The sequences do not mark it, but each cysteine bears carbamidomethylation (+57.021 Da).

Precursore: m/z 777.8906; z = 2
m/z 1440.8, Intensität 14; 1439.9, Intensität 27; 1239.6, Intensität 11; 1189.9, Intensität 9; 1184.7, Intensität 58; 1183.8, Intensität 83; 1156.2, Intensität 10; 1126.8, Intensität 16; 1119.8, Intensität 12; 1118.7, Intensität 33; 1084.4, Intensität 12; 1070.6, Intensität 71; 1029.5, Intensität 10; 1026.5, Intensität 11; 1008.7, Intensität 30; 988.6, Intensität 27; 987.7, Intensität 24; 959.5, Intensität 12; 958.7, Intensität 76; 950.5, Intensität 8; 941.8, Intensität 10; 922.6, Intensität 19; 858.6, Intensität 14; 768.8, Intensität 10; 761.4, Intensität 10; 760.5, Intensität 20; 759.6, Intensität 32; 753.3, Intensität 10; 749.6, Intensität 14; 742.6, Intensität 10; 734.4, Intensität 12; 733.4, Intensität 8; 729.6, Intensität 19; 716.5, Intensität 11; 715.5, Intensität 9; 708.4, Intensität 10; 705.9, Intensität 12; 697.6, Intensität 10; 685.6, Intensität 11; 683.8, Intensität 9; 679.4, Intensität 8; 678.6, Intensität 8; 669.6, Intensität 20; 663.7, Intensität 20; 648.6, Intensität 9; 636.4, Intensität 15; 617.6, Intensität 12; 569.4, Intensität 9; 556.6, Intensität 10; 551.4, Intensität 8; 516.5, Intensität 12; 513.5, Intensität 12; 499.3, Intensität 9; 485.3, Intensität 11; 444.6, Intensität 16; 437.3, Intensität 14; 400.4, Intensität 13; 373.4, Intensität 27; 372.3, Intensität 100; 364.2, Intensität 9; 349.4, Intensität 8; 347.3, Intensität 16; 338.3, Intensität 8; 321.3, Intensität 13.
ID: PGPNAMEEIMIPGAK, very strong
PTMs: none | Chemical formula: C67H111N17O21S2 | Calculated monoisotopic mass: 1553.7582 Da | Share of listed intensity explained: 43% | Neutral mass: 1553.767 Da
Matched peaks: 338.3 = a4, 372.3 = y4, 373.4 = y4 isotope, 437.3 = b5, 551.4 = b6-NH3, 729.6 = y7, 858.6 = y8, 922.6 = b9-NH3, 987.7 = y9, 1070.6 = b10, 1118.7 = y10, 1119.8 = y10 isotope, 1183.8 = b11, 1184.7 = b11 isotope, 1439.9 = y14-H2O

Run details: The analysed material came from Bombyx mori. Sample conditions: strain: BmN4; material: cell lysate; extract: anti-Ago3 immunoprecipitate. Cleaved with trypsin. Fragmentation by CID; spectra measured on LTQ Orbitrap Velos. Low-resolution MS/MS; allow 0.5 m/z on fragment masses.